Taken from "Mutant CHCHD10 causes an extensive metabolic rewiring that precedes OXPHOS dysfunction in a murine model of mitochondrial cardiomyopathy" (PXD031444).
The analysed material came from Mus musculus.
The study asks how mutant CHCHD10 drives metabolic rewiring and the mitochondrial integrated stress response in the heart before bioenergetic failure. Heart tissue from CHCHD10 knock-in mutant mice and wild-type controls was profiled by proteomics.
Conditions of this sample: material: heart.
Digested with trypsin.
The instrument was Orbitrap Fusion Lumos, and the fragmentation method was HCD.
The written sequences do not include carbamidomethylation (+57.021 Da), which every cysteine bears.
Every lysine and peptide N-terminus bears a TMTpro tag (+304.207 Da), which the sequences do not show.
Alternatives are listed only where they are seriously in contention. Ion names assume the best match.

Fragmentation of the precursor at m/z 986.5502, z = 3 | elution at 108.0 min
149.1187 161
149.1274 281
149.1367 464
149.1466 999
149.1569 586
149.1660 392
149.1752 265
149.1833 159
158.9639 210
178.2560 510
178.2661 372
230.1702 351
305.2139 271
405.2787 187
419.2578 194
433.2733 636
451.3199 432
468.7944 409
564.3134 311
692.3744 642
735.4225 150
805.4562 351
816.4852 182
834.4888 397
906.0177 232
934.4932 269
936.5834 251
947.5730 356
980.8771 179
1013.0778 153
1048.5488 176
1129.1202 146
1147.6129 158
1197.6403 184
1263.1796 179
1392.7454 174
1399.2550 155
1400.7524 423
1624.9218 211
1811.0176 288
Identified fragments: 451.3199 y1 +K; 936.5834 y5; 468.7944 y5²⁺; 1624.9218 y11; 1811.0176 y13 +SV; 906.0177 y13²⁺; 1263.1796 y19²⁺; 433.2733 b1 +Q; 564.3134 b2 +M; 692.3744 b3 +Q; 805.4562 b4 +L; 934.4932 b5 +E; 1048.5488 b6 +N; 1147.6129 b7 +V; 405.2787 a1; 980.8771 parent-NH3³⁺; 305.2139 whole tag
Suggested sequence: QMQLENVSVALEFLDRESIK - confident
Modified residues: only the fixed ones
Elemental formula: C118[13C]14H219N29[15N]4O40S
Mass error: +3.3 ppm
Explained intensity: 42%
Backbone bonds with an ion: 10 of 19
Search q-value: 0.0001
Protein's organism: Mus musculus
Precursor neutral mass: 2956.629 Da